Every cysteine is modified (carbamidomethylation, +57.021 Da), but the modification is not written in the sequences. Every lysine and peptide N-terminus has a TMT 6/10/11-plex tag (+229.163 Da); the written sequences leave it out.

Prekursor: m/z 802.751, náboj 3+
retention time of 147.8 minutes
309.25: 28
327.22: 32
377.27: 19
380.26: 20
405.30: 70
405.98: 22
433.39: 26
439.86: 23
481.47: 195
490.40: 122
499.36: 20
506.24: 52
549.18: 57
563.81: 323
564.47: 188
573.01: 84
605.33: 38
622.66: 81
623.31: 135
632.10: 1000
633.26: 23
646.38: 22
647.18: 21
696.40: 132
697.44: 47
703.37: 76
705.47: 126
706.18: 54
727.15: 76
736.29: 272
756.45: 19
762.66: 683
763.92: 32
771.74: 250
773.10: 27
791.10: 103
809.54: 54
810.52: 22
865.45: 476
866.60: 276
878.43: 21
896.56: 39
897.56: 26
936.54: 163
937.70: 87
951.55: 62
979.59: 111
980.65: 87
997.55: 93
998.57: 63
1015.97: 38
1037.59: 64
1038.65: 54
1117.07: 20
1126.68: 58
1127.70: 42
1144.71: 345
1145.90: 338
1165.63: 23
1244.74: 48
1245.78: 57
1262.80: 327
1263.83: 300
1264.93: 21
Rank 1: GYVFLSTFPQTAPYVEMAR
Reliability: 99%
Also possible: none
Mods: only the fixed ones | Calculated mass: 2405.2292 Da | Intensity explained: 66% | Cleavages seen: 12 of 18 | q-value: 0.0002 | Source protein: Reticulon domain-containing protein (PAPYR_5710, A0ABQ8UGZ4) | Residues: 183-201 | Protein's organism: Paratrimastix pyriformis | Order not fixed by the main ion series: G1-F4, P13-Y14, M17-R19
Annotated peaks: 377.27 is y3 | 506.24 is y4 | 573.01 is b8^2+ | 605.33 is y5 | 632.10 is y11^2+ | 696.40 is b4 | 697.44 is b4 isotope | 705.47 is y12^2+ | 736.29 is b11^2+ | 762.66 is b12-H2O^2+ | 771.74 is b12^2+ | 809.54 is b5 | 810.52 is b5 isotope | 865.45 is y7 | 866.60 is y7 isotope | 896.56 is b6 | 897.56 is b6 isotope | 936.54 is y8 | 937.70 is y8 isotope | 997.55 is b7 | 998.57 is b7 isotope | 1037.59 is y9 | 1126.68 is b8-H2O | 1127.70 is b8-H2O isotope | 1144.71 is b8 | 1165.63 is y10 | 1262.80 is y11 | 1263.83 is y11 isotope

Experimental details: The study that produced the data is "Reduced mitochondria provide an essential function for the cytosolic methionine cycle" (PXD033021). The sample under study is from Paratrimastix pyriformis. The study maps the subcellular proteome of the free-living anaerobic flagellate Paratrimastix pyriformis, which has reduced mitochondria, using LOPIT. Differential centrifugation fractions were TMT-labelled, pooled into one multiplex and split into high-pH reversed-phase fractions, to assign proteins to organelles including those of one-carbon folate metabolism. The sample: material: cells; tmt channels: differential centrifugation subcellular fractions (LOPIT). Digestion was done with trypsin. The fragmentation method was CID, and the measurements were made on Orbitrap Fusion. Fragment tolerance: 0.5 m/z.